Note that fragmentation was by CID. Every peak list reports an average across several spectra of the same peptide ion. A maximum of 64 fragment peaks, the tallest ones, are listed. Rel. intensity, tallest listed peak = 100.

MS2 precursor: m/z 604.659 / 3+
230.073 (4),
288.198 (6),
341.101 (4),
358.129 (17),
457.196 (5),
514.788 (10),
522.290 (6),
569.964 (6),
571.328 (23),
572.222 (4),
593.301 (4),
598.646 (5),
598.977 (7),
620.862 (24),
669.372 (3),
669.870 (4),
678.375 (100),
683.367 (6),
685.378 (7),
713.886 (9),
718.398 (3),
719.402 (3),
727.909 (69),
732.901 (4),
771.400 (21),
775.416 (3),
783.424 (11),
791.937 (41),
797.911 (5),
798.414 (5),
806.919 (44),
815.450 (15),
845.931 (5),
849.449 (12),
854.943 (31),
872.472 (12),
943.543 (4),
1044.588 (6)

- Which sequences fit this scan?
  NDQVDVIRPGTTVELR [99%]

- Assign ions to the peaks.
  230.073 is b2; 288.198 is y2; 341.101 is b3-NH3; 358.129 is b3; 457.196 is b4; 514.788 is y9(2+); 571.328 is y10(2+); 572.222 is b5; 598.646 is p-H2O(3+); 598.977 is p-NH3(3+); 620.862 is y11(2+); 669.372 is y12-H2O(2+); 669.870 is y12-H2O(2+) M+1; 678.375 is y12(2+); 718.398 is y6; 719.402 is y13-NH3(2+); 727.909 is y13(2+); 775.416 is y7; 783.424 is y14-NH3(2+); 791.937 is y14(2+); 849.449 is y15(2+); 872.472 is y8

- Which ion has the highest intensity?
  Identity of m/z 678.375: y12(2+) - the last 12 residues (DVIRPGTTVELR), charge 2+.

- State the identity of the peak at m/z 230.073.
  Ion: b2. m/z: 230.073. Corresponds to the first 2 residues (ND), charge 1+.

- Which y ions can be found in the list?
  y2, y6, y7, y8, y9, y10, y11, y12, y13, y14 and y15.